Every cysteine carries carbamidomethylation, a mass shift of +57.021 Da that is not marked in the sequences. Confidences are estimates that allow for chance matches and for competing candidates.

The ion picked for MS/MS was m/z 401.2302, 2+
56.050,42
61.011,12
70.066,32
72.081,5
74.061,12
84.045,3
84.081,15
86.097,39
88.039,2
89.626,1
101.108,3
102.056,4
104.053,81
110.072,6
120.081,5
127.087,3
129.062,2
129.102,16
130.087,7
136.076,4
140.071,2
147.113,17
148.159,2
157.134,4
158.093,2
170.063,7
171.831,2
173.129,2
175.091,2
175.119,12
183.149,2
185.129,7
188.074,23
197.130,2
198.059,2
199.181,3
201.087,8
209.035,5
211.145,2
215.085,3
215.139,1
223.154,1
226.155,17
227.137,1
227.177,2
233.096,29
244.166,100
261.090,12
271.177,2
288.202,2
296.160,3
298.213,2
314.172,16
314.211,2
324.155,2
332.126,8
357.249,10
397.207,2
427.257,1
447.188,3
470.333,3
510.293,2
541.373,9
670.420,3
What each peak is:
70.066  imm(P)
84.045  imm(E-H2O)
84.081  imm(K-NH3)
86.097  imm(L/I)
101.108  imm(K)
102.056  imm(E)
104.053  imm(M)
129.102  y1-H2O
130.087  y1-NH3
147.113  y1
157.134  internal AL-CO
183.149  internal LP-CO
185.129  internal AL
199.181  internal LL-CO
201.087  internal EA
211.145  internal LP
226.155  y2-H2O
227.137  y2-NH3
227.177  internal LL
233.096  a2
244.166  y2
261.090  b2
296.160  internal EAL-H2O
298.213  internal ALL
314.172  internal EAL
332.126  b3
357.249  y3
427.257  internal EALL
470.333  y4
541.373  y5
670.420  y6
Ranking: {"MEALLPK": 0.99}
Modifications: none; Cleavages seen: 6 of 6; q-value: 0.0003; Neutral mass: 800.446 Da

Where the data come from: This one is from Trichuris suis. Proteolysis was carried out with trypsin. Spectra were acquired on Q Exactive.